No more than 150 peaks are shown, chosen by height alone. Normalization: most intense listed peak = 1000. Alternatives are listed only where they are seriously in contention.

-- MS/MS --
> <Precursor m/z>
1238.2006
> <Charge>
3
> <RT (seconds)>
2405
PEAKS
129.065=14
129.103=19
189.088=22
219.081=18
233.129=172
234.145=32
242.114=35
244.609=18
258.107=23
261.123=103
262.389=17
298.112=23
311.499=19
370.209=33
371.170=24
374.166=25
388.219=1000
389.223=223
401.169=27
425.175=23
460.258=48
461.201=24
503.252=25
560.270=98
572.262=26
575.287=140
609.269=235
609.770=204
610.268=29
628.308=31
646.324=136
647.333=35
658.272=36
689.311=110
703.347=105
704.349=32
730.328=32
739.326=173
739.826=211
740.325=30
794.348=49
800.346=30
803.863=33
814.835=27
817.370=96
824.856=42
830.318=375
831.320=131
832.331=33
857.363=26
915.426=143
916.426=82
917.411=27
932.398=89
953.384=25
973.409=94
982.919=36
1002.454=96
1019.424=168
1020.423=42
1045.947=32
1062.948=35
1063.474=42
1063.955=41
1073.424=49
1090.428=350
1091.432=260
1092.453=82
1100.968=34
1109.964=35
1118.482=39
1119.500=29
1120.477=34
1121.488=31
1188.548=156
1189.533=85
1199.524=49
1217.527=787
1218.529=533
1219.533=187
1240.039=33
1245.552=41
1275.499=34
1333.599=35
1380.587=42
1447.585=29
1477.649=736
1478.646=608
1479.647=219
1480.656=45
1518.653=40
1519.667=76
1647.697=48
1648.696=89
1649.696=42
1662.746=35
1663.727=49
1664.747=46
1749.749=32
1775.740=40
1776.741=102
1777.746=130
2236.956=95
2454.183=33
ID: KSMLDAGPDSWGSDAEQSTSGQPYPTSDQEGDPGSK
Conf.: near certain, 99%
Modifications: none | Molecular formula: C153H230N42O64S | Calculated mass: 3711.5755 Da | Source protein: Ligand-dependent corepressor (LCOR, Q96JN0) | Neutral mass: 3711.580 Da | Residues the ladder does not order: K1-L4, P8-D9, S13-A15, S18-T19, S20-Q22, P33-G34, S35-K36
Ion assignments:
y4: 388.219
y12: 1217.527
y14: 1477.649
y14 M+1: 1478.646
y12 M+1: 1218.529
y12 2+: 609.269
y4 M+1: 389.223
y14 M+2: 1479.647
y14 2+ M+1: 739.826
y12 2+ M+1: 609.770
y12 M+2: 1219.533
y14 2+: 739.326
PY-CO internal: 233.129
y10: 1019.424
b11: 1188.548
b9: 915.426
b5: 575.287
b6: 646.324
y7: 689.311
b7: 703.347
PY internal: 261.123
y6: 560.270
b10: 1002.454
y8: 817.370
b19-H2O 2+: 973.409
b16 M+1: 1648.696
y9: 932.398
b9 M+1: 916.426
y15-H2O 2+: 794.348
y12-H2O: 1199.524
b4: 460.258
b16: 1647.697
y14 M+3: 1480.656
y13: 1380.587
b16 M+2: 1649.696
y10 M+1: 1020.423
b12: 1245.552
b17: 1775.740
b15: 1518.653
b22 2+: 1118.482
PTSDQE internal: 658.272
b22-NH3 2+: 1109.964
b6 M+1: 647.333
PGS internal: 242.114
y11: 1120.477
y4-H2O: 370.209
b21-NH3 2+: 1045.947
y17: 1749.749
b7 M+1: 704.349
y2: 234.145
y14-H2O 2+: 730.328
b6-H2O: 628.308
y11 M+1: 1121.488
y14 2+ M+2: 740.325
y8-NH3: 800.346
y12 2+ M+2: 610.268
PTSD internal: 401.169
TSGQ internal: 374.166
y5: 503.252
EQ internal: 258.107
ST internal: 189.088
y1-H2O: 129.103
SM internal: 219.081
AG internal: 129.065

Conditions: The sample was prepared from Homo sapiens. Proteolysis was carried out with trypsin. Precursors were fragmented using HCD.